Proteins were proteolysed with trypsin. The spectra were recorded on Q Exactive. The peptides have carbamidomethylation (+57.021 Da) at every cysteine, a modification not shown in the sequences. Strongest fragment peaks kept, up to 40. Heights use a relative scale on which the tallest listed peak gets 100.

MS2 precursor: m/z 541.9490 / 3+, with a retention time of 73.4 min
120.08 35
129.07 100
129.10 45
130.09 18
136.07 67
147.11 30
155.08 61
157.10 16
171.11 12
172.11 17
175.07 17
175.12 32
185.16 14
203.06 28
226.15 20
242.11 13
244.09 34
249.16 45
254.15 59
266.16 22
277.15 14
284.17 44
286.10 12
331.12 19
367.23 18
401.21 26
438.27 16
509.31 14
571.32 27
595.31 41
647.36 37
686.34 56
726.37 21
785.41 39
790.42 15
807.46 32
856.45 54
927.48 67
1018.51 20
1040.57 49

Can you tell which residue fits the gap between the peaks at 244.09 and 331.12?
Observed difference: 87.03. Matching residue: serine (S). Residue mass: 87.03.

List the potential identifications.
GADSPGVLAAVDSTVHK
Probability: 0.99
Competing matches: none

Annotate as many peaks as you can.
147.11: y1, 284.17: y2, 571.32: y5, 686.34: y6, 785.41: y7, 856.45: y8, 927.48: y9, 1040.57: y10, 647.36: y13++, 129.07: b2, 244.09: b3, 331.12: b4, 129.10: y1-H2O, 130.09: y1-NH3, 266.16: y2-H2O, 277.15: y5-H2O++, 155.08: int(PG), 157.10: int(GV), 171.11: int(AV), 175.07: int(DS-CO), 203.06: int(DS), 242.11: int(SPG), 254.15: int(PGV), 367.23: int(PGVL), 438.27: int(PGVLA), 509.31: int(PGVLAA)

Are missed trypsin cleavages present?
No missed cleavages.